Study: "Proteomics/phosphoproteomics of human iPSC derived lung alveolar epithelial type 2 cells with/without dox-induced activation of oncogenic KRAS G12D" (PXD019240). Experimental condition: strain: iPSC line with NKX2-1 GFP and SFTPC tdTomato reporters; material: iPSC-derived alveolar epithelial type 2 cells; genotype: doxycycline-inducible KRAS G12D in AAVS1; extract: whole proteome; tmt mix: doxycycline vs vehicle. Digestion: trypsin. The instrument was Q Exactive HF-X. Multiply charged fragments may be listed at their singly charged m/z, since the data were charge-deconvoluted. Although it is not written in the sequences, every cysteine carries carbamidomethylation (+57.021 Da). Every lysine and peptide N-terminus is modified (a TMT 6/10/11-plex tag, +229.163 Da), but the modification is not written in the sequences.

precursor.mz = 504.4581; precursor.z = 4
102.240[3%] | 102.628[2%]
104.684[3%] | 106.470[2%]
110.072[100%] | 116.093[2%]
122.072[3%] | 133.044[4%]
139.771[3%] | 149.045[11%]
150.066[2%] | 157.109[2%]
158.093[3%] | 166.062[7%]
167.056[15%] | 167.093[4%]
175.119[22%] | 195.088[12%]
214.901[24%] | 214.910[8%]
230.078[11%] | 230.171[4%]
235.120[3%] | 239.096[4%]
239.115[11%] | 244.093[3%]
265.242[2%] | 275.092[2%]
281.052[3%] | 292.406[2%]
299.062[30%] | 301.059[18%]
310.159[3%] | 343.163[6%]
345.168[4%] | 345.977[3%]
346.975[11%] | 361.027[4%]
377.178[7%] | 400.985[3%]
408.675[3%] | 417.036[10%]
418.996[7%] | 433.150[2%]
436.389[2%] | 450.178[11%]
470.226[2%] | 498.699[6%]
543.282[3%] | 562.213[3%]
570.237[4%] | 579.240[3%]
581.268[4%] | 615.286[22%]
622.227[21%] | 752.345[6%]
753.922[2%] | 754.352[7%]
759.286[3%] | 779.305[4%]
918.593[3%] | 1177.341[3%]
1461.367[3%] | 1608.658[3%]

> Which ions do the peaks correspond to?
imm H: 110.072
imm C(cam): 133.044
y1-H2O: 157.109
y1-NH3: 158.093
y1: 175.119
cleaved tag: 230.171
y3-NH3: 433.150
y3: 450.178
b6-NH3²⁺: 498.699
y10²⁺: 570.237
b8²⁺: 579.240
y5: 622.227
y6: 759.286
b4: 779.305

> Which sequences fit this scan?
{"CDCNPHGSVHGDCDR": "secure, 99%"}

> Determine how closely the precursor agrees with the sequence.
theoretical_mz=504.4583; error=-0.5 ppm.

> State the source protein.
Laminin subunit alpha-1 (LAMA1, P25391), residues 1509 to 1523.

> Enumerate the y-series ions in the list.
y1, y3, y5, y6 and y10.

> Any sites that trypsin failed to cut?
None present.